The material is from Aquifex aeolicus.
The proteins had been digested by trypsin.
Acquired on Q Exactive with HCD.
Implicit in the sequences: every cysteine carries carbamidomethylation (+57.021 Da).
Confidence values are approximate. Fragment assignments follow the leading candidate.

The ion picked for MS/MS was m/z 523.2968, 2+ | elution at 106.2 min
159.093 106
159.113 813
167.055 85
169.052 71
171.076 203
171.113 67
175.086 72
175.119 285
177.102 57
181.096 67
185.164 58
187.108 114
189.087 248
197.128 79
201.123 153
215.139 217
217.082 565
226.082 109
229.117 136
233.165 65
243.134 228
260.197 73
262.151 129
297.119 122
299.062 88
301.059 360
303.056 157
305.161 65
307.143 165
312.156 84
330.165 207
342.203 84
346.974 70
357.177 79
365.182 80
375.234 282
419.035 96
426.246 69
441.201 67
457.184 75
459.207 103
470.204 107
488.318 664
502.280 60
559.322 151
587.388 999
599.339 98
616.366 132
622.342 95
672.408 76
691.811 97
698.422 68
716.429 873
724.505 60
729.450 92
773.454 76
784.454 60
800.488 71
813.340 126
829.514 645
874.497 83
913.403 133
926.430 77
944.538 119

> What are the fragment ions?
y1 (175.12), a2 (189.09), LS internal (201.12), LE-CO internal (215.14), b2 (217.08), DL internal (229.12), LE internal (243.13), y2 (262.15), b3-H2O (312.16), b3 (330.17), LEV internal (342.20), y3 (375.23), b4-H2O (441.20), b4 (459.21), y4 (488.32), y5 (587.39), y6-H2O (698.42), y6 (716.43), y7 (829.51), y8 (944.54)

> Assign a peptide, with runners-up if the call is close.
TDLEVILSR
Certainty: 0.99

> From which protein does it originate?
Methyltransferase regulatory domain-containing protein (aq_1085, O67177), residues 138 to 146.

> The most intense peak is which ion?
mz=587.388; ion=y5; description=the last 5 residues (VILSR), charge 1+

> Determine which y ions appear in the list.
y1, y2, y3, y4, y5, y6, y7 and y8.

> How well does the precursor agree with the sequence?
Calc. m/z 523.2980, error -2.4 ppm.